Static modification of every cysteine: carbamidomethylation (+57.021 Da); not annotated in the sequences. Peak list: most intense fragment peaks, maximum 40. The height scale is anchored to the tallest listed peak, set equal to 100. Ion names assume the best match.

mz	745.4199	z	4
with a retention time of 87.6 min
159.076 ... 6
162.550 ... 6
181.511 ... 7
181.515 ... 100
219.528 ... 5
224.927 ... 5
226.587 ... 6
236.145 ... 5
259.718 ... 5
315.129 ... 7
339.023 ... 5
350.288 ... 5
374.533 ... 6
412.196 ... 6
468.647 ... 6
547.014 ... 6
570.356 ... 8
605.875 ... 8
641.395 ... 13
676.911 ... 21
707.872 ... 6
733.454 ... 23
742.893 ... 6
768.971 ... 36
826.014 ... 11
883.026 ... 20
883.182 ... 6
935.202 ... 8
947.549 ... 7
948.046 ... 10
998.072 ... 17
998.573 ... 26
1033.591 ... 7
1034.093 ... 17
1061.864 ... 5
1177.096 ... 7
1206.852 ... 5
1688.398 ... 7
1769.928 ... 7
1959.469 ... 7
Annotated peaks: 570.356 is y10^2+, 605.875 is y11^2+, 641.395 is y12^2+, 676.911 is y13^2+, 733.454 is y14^2+, 768.971 is y15^2+, 883.026 is y17^2+, 947.549 is y18^2+, 998.072 is y19^2+, 1033.591 is y20^2+, 159.076 is b2, 315.129 is b4-18, 948.046 is y18^2+ isotope, 998.573 is y19^2+ isotope, 1034.093 is y20^2+ isotope
Assignment: SASSPIISAVATEDLALAAAVALRPPAFLR, highly likely, 90%
Modified residues: none | Calculated mass: 2977.6601 Da | Precursor mass error: -3.2 ppm | Explained intensity: 48% | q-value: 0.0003 | Protein match: Flagellar associated protein (CHLRE_13g604550v5, A0A2K3D1E5) | Residues: 696-725 | Organism: Chlamydomonas reinhardtii | Neutral mass: 2977.650 Da

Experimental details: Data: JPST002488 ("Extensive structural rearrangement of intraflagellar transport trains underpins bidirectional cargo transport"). Taxon: Chlamydomonas reinhardtii. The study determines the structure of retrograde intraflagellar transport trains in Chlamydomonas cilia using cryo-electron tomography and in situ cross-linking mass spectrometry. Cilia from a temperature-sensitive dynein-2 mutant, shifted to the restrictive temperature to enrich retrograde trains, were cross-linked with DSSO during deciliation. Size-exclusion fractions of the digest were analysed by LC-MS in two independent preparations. The sample: strain: CC-4422 (dhc1b-3, mt+); genotype: dhc1b-3 temperature-sensitive dynein-2 heavy chain mutant; material: cilia; treatment: 34 °C for 10 hours, in situ DSSO cross-linking; medium: Tris-acetate-phosphate (TAP); extract: DSSO cross-linked peptides, size exclusion chromatography fraction; fraction: SEC B2. Proteolytic enzyme: trypsin. Data acquired on Orbitrap Eclipse.